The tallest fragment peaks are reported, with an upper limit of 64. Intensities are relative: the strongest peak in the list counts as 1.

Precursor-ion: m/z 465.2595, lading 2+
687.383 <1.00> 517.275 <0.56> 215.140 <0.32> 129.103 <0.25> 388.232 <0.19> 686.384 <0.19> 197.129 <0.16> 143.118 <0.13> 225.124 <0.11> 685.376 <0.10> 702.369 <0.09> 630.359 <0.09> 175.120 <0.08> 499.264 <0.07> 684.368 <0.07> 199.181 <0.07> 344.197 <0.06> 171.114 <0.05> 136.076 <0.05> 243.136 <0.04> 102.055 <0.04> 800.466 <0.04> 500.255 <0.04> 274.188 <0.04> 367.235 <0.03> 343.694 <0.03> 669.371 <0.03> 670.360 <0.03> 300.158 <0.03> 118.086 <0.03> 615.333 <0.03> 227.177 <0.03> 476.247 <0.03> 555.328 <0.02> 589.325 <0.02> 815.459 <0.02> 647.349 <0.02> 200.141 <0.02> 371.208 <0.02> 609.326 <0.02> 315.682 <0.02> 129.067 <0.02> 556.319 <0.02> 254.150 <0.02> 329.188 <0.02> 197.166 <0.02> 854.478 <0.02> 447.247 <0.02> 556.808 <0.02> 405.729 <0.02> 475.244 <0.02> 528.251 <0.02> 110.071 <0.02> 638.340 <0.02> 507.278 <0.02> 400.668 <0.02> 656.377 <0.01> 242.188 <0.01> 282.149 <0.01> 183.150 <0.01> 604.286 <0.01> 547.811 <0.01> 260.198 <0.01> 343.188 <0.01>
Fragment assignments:
175.12 y1
274.19 y2
388.23 y3
517.28 y4
630.36 y5
315.68 y5++
687.38 y6
344.20 y6++
800.47 y7
243.14 b2
300.16 b3
371.21 y3-NH3
499.26 y4-H2O
669.37 y6-H2O
670.36 y6-NH3
225.12 b2-H2O
282.15 b3-H2O
102.06 a1
215.14 a2
143.12 internal-LG-CO
171.11 internal-LG
Proposed peptide: ELGLENVR (99%)
Mods: none | Error: +7.1 ppm | Matched intensity: 64% | Bond coverage: 7 of 7 | Species: Nitratidesulfovibrio vulgaris | Measured neutral mass: 928.504 Da

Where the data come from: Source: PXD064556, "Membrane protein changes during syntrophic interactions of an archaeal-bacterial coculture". The study covers Nitratidesulfovibrio vulgaris str. Hildenborough and Methanococcus maripaludis S2. Sample conditions: material: whole cells; medium: CCMA medium, anaerobic, 37 °C; time: stationary phase. Proteolysis: trypsin. Fragmentation by HCD; spectra measured on Orbitrap Exploris 480.